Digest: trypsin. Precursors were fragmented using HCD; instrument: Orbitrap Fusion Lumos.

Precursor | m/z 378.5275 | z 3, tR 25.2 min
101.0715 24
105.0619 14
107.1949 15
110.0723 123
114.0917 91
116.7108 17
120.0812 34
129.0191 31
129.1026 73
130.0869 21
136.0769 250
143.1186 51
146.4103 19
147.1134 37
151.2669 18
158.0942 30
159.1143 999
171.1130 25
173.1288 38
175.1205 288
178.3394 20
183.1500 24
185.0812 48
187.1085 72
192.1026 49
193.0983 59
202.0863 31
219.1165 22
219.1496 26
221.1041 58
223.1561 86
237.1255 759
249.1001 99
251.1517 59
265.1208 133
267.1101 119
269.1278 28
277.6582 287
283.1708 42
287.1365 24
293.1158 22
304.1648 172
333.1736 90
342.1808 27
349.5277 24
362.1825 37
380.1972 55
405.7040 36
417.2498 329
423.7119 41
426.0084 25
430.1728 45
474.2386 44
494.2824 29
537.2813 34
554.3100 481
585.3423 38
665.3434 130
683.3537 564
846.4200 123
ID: SVTYEHIER - 99%
Theoretical neutral mass: 1132.5513 Da
Mass error: +8.3 ppm
Bond coverage: 7 of 8
Order taken from the database: S1-V2
Peak annotations:
101.0715 24 ?
105.0619 14 ?
107.1949 15 ?
110.0723 123 immonium H
114.0917 91 ?
116.7108 17 ?
120.0812 34 ?
129.0191 31 ?
129.1026 73 ?
130.0869 21 ?
136.0769 250 immonium Y
143.1186 51 ?
146.4103 19 ?
147.1134 37 ?
151.2669 18 ?
158.0942 30 y1-NH3
159.1143 999 a2
171.1130 25 ?
173.1288 38 ?
175.1205 288 y1
178.3394 20 ?
183.1500 24 ?
185.0812 48 ?
187.1085 72 b2
192.1026 49 ?
193.0983 59 ?
202.0863 31 ?
219.1165 22 ?
219.1496 26 ?
221.1041 58 ?
223.1561 86 int(HI-CO)
237.1255 759 int(TY-CO)
249.1001 99 int(EH-H2O)
251.1517 59 int(HI)
265.1208 133 int(TY)
267.1101 119 int(EH)
269.1278 28 ?
277.6582 287 y4++
283.1708 42 ?
287.1365 24 y2-NH3
293.1158 22 int(YE)
304.1648 172 y2
333.1736 90 y5-H2O++
342.1808 27 y5++
349.5277 24 ?
362.1825 37 ?
380.1972 55 int(EHI)
405.7040 36 ?
417.2498 329 y3
423.7119 41 y6++
426.0084 25 ?
430.1728 45 int(YEH)
474.2386 44 y7++
494.2824 29 ?
537.2813 34 y4-NH3
554.3100 481 y4
585.3423 38 ?
665.3434 130 y5-H2O
683.3537 564 y5
846.4200 123 y6